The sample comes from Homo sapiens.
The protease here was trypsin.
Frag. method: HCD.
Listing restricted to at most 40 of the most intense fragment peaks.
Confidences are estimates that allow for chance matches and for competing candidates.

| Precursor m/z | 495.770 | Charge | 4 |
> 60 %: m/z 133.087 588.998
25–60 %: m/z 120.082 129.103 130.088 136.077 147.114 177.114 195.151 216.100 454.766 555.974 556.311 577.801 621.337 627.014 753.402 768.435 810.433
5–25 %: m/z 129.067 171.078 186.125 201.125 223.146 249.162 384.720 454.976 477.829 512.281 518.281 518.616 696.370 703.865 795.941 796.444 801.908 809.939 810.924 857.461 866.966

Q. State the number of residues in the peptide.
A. Peptide length = 16 residues.

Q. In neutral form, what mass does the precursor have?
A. 1979.051 Da, the result of (m/z minus 1.00728) times 4.

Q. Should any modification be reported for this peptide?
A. No reportable modification.

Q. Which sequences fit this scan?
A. TNVIREIMDTERVYIK (prob. 0.90)

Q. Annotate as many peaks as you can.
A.
129.103: y1-18
130.088: y1-17
136.077: Y immonium
147.114: y1
216.100: b2
454.766: y7^2
512.281: y8^2
518.281: y12^3
518.616: y12^3 iso1
555.974: y13^3
556.311: y13^3 iso1
577.801: y9^2
588.998: y14^3
627.014: y15^3
696.370: b6-17